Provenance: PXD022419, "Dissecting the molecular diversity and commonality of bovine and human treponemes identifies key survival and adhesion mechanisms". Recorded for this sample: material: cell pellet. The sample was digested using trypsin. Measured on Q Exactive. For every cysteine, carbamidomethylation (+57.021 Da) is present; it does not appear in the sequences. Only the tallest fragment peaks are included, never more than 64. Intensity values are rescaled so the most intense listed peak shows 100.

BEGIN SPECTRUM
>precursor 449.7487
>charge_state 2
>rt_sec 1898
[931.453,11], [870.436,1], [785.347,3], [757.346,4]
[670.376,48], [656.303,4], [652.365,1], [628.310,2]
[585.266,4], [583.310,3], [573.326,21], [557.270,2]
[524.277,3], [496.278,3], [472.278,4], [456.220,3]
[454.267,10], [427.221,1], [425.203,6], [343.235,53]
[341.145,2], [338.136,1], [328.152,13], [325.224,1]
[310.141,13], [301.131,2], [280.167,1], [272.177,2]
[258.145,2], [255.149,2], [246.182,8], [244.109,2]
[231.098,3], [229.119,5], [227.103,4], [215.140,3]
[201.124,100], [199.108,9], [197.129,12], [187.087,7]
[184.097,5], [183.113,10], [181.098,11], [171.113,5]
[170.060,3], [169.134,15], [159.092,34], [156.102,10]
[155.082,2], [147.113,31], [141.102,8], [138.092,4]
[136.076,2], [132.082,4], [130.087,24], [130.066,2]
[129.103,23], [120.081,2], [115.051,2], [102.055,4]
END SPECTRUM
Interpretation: DLPTEPVK (confidence 99%)
Modified residues: none; Intensity explained: 74%; Backbone bonds with an ion: 6 of 7; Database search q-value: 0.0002; Order not shown by the fragments: D1-L2
Fragment annotation:
y(1): 147.113
y(2): 246.182
y(3): 343.235
y(4): 472.278
y(5): 573.326
y(6): 670.376
b(2): 229.119
b(4): 427.221
y(1)-H2O: 129.103
y(1)-NH3: 130.087
y(3)-H2O: 325.224
y(4)-H2O: 454.267
y(6)-H2O: 652.365
a(2): 201.124
int PV-CO: 169.134
int PT-CO: 171.113
int PT-H2O: 181.098
int PV: 197.129
int PT: 199.108
int EP: 227.103
int TE: 231.098
int PTE-H2O: 310.141
int PTE: 328.152
int PTEP: 425.203
int PTEPV: 524.277
E immonium: 102.055